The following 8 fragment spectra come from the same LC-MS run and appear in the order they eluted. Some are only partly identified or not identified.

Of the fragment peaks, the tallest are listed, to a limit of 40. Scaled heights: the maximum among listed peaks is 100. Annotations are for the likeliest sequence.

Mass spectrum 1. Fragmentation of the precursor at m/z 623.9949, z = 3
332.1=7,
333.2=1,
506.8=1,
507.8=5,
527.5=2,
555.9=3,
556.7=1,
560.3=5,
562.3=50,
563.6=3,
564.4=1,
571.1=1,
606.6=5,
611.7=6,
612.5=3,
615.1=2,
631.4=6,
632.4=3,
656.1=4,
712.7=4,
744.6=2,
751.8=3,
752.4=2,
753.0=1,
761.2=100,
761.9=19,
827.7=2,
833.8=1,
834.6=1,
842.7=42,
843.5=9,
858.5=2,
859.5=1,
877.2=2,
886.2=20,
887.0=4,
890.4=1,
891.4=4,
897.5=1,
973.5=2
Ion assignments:
332.1	b3-H2O
562.3	y15^3
631.4	y6
632.4	y6 13C
761.2	y14^2
842.7	y15^2
858.5	y8
859.5	y8 13C
886.2	y16^2
897.5	b8
973.5	y9
Possible identities: {"VSYPISHIN(deam)NIAAEVNK": "80%", "VSYPISHINN(deam)IAAEVNK": "20%"}

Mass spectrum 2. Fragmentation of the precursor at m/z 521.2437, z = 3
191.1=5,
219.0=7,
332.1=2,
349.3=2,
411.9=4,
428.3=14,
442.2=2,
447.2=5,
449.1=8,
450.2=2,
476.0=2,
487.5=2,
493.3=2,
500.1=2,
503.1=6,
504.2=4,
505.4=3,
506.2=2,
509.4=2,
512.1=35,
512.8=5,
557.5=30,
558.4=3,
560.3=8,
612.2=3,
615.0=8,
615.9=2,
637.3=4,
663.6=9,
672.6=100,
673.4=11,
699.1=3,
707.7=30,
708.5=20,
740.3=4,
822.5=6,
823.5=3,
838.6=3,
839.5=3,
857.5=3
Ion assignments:
191.1	a2
219.0	b2
411.9	y7^2
428.3	b7^2
447.2	y4
449.1	b4
450.2	b4 13C
557.5	y9^2
560.3	y5
612.2	b5
615.0	y10^2
663.6	y11-H2O^2 or b11-H2O^2
672.6	y11^2
707.7	y12^2
740.3	b6
822.5	y7
823.5	y7 13C
Possible identities: {"FADDYKN(deam)FLDNAK": "95%"}
Mods: deamidation on N7; Elemental formula: C71H100N16O24; Monoisotopic mass: 1560.7096 Da; Bond coverage: 9 of 12

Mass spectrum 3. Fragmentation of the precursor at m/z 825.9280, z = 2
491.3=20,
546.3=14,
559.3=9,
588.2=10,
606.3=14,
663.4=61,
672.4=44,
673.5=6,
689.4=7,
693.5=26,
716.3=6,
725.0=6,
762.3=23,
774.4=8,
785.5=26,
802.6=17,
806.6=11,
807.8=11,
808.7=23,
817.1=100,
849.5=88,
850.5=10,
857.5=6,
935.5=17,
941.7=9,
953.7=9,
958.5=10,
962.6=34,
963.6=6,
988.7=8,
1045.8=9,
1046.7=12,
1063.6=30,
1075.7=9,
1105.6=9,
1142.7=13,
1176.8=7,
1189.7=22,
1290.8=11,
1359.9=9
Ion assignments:
491.3	y5
559.3	b5-NH3
588.2	y6-H2O
606.3	y6
663.4	y7
672.4	b6-NH3
673.5	b6-NH3 13C
689.4	b6
762.3	y8 or y15^2
774.4	a7
785.5	b7-NH3
802.6	b7
817.1	p-H2O^2
849.5	y9
850.5	y9 13C
962.6	y10
963.6	y10 13C
988.7	b9
1075.7	y11
1142.7	b11-H2O
1189.7	y12
1359.9	y14
Possible identities: {"QYGINLISVGN(deam)GTASR": "98%"}
Mods: deamidation on N11; Elemental formula: C70H115N21O25; Monoisotopic mass: 1649.8373 Da; Bond coverage: 8 of 15

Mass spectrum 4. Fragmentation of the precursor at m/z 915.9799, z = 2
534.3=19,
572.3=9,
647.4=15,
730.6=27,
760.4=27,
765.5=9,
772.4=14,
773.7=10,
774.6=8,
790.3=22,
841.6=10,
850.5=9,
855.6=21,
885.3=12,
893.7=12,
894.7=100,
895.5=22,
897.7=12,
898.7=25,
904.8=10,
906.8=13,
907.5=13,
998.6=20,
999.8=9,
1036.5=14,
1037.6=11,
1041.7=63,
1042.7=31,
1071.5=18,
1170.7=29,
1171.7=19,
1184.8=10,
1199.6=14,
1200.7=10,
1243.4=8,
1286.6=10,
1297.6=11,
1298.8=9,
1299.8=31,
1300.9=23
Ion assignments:
534.3	y4
647.4	y5
760.4	y6
772.4	b7-H2O
790.3	b7
850.5	y15^2
855.6	y7-H2O
1041.7	y9
1042.7	y9 13C
1071.5	b10
1170.7	y10
1171.7	y10 13C
1297.6	b12
1298.8	b12 13C
1299.8	y11
1300.9	y11 13C
Possible identities: {"MEASLEEPAILITDK(carb)K": "35%"}

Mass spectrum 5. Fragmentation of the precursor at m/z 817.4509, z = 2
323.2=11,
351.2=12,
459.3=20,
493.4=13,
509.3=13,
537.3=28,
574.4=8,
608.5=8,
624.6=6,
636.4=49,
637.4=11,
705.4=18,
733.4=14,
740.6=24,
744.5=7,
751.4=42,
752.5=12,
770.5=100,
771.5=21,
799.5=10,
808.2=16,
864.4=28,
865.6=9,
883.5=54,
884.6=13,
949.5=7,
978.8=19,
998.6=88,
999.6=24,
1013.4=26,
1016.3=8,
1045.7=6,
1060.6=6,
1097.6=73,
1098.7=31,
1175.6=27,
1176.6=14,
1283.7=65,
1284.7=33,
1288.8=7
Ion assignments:
323.2	a4
351.2	b4
459.3	y4
509.3	a5
537.3	b5
574.4	y5
608.5	a6
636.4	b6
637.4	b6 13C
733.4	b7-H2O
740.6	y13^2
751.4	b7
752.5	b7 13C
770.5	y7
771.5	y7 13C
864.4	b8
883.5	y8
884.6	y8 13C
998.6	y9
999.6	y9 13C
1060.6	b10
1097.6	y10
1098.7	y10 13C
1175.6	b11
1176.6	b11 13C
1283.7	y11
1284.7	y11 13C
1288.8	b12
Possible identities: {"PGPVWVDIPVDIQAK": "99%"}
Mods: none; Elemental formula: C77H120N18O21; Monoisotopic mass: 1632.8875 Da; Bond coverage: 9 of 14

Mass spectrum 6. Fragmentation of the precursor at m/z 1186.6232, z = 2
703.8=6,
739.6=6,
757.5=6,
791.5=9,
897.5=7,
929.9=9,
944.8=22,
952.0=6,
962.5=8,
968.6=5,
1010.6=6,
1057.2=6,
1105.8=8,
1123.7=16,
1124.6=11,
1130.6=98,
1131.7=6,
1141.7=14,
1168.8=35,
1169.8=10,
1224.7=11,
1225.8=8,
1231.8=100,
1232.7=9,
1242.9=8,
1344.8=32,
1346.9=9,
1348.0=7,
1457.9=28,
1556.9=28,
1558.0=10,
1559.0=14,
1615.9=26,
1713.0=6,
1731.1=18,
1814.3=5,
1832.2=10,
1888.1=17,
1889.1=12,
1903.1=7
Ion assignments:
739.6	b7-H2O
757.5	b7
791.5	y7
897.5	b9-H2O
952.0	y18^2
1010.6	b10-H2O
1057.2	y20-H2O^2
1123.7	b11-H2O
1124.6	b11-H2O 13C
1130.6	y10
1131.7	y10 13C
1141.7	b11
1224.7	b12-H2O
1231.8	y11
1232.7	y11 13C
1242.9	b12
1344.8	y12
1457.9	y13
1559.0	y14
1615.9	y15
1713.0	y16-H2O
1731.1	y16
1814.3	y17-H2O
1832.2	y17
1903.1	y18
Possible identities: {"QILDATN(deam)GTLLTPEISEDTIVK": "90%"}
Mods: deamidation on N7; Elemental formula: C103H174N24O39; Monoisotopic mass: 2371.2370 Da; Bond coverage: 10 of 21

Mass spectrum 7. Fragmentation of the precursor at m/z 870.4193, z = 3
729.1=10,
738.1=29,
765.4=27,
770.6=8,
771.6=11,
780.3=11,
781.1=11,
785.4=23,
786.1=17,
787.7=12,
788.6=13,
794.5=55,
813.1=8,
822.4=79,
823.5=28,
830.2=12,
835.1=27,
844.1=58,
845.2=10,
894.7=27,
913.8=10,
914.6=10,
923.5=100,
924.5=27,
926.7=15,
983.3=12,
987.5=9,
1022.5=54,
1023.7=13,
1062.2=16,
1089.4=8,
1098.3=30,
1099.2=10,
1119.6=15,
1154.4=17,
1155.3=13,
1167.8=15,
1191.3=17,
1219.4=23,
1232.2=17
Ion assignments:
738.1	b13^2
765.4	y6
794.5	b14^2
822.4	y7
823.5	y7 13C
844.1	b15^2
894.7	b16^2
923.5	y8
924.5	y8 13C
1022.5	y9
1023.7	y9 13C
1098.3	y19^2
1167.8	b21^2
1219.4	y21^2
1232.2	b22^2
Possible identities: {"TAELN(deam)GYHVPEDFLVTGFDNLEK": "70%"}

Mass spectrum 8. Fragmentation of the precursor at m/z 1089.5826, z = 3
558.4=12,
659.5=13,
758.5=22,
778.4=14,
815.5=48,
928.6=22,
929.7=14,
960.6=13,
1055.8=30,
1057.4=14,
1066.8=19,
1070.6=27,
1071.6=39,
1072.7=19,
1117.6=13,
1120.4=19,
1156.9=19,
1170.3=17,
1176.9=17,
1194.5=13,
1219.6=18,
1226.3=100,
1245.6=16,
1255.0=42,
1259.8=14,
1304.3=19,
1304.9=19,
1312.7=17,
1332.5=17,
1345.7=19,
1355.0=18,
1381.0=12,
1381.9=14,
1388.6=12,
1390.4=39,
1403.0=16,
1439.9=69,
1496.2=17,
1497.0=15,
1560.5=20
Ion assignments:
558.4	y5
659.5	y6
758.5	y7
778.4	b14^2
815.5	y8
928.6	y9
929.7	y9 13C
1055.8	b19^2
1120.4	b20^2
1156.9	y11
1170.3	y22^2
1226.3	b22^2
1255.0	b23^2
1304.3	b24^2
1345.7	b25-H2O^2
1355.0	b25^2
1390.4	b26^2
1439.9	b27^2
1496.2	b28^2
1560.5	b29^2
Possible identities: {"VPSNYTQHIDTAEVIAEQLEVIGVTAVIQK with an M+1 precursor": "90%"}
Mods: none; Elemental formula: C145H237N37O48; Monoisotopic mass: 3264.7242 Da; Bond coverage: 13 of 29

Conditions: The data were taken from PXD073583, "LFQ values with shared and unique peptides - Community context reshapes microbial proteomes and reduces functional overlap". Synthetic consortia of gut-derived bacteria were grown as single cultures, pairwise cultures and four-member communities in YCFA medium with wheat straw fiber or fructose as the carbon source. Proteomes of cell pellets and supernatants were profiled to test how community partners, versus carbon source, shape each species' protein abundance and functional overlap. The proteins were cleaved with trypsin. MS2 fragmentation method: CID. Fragment masses are of low resolution, good to about 0.5 m/z.